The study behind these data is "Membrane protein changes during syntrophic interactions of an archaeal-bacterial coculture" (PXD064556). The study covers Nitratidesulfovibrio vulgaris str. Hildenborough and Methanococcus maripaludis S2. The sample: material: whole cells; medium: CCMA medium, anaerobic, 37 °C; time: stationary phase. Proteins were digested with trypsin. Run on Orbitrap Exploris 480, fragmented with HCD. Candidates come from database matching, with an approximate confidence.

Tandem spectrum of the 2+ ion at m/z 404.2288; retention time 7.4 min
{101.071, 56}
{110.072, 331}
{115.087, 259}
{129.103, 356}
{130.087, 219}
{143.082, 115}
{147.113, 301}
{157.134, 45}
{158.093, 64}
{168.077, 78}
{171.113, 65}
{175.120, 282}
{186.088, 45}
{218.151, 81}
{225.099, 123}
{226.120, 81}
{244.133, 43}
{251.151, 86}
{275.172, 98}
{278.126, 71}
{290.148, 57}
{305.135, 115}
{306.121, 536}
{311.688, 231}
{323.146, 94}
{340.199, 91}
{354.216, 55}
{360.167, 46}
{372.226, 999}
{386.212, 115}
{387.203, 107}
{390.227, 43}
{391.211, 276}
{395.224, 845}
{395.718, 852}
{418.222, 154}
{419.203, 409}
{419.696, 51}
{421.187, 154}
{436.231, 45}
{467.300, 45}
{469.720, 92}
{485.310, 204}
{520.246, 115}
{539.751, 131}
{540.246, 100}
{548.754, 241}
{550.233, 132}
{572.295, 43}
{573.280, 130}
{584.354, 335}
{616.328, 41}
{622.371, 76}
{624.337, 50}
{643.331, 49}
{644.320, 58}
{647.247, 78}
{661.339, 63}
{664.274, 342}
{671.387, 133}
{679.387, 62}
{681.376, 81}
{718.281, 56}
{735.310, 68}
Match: QGHLPGAK, probability 99%
Chemical formula: C35H58N12O10
Calculated monoisotopic mass: 806.4399 Da
Error: +3.9 ppm
Explained intensity: 64%
Bonds covered: 7 of 7
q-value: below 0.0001
Protein match: Rhodanese-like domain protein (DVU_3037, Q726R9)
Location: 38-45
Observed mass: 806.443 Da
Stretches of unproven order: none
Fragment annotation:
{101.071, 56} = a1
{110.072, 331} = H immonium
{115.087, 259} = n/a
{129.103, 356} = y1-18
{130.087, 219} = y1-17
{143.082, 115} = n/a
{147.113, 301} = y1
{157.134, 45} = n/a
{158.093, 64} = a2
{168.077, 78} = b2-18
{171.113, 65} = n/a
{175.120, 282} = n/a
{186.088, 45} = b2
{218.151, 81} = y2
{225.099, 123} = n/a
{226.120, 81} = int PGA
{244.133, 43} = n/a
{251.151, 86} = int HL
{275.172, 98} = y3
{278.126, 71} = n/a
{290.148, 57} = n/a
{305.135, 115} = b3-18
{306.121, 536} = b3-17
{311.688, 231} = y6^2+
{323.146, 94} = b3
{340.199, 91} = y7^2+
{354.216, 55} = y4-18
{360.167, 46} = n/a
{372.226, 999} = y4
{386.212, 115} = n/a
{387.203, 107} = n/a
{390.227, 43} = n/a
{391.211, 276} = n/a
{395.224, 845} = precursor-18^2+
{395.718, 852} = precursor-17^2+
{418.222, 154} = b4-18
{419.203, 409} = b4-17
{419.696, 51} = n/a
{421.187, 154} = n/a
{436.231, 45} = b4
{467.300, 45} = n/a
{469.720, 92} = n/a
{485.310, 204} = y5
{520.246, 115} = n/a
{539.751, 131} = n/a
{540.246, 100} = n/a
{548.754, 241} = n/a
{550.233, 132} = n/a
{572.295, 43} = b6-18
{573.280, 130} = b6-17
{584.354, 335} = n/a
{616.328, 41} = n/a
{622.371, 76} = y6
{624.337, 50} = n/a
{643.331, 49} = b7-18
{644.320, 58} = b7-17
{647.247, 78} = n/a
{661.339, 63} = b7
{664.274, 342} = n/a
{671.387, 133} = n/a
{679.387, 62} = y7
{681.376, 81} = n/a
{718.281, 56} = n/a
{735.310, 68} = n/a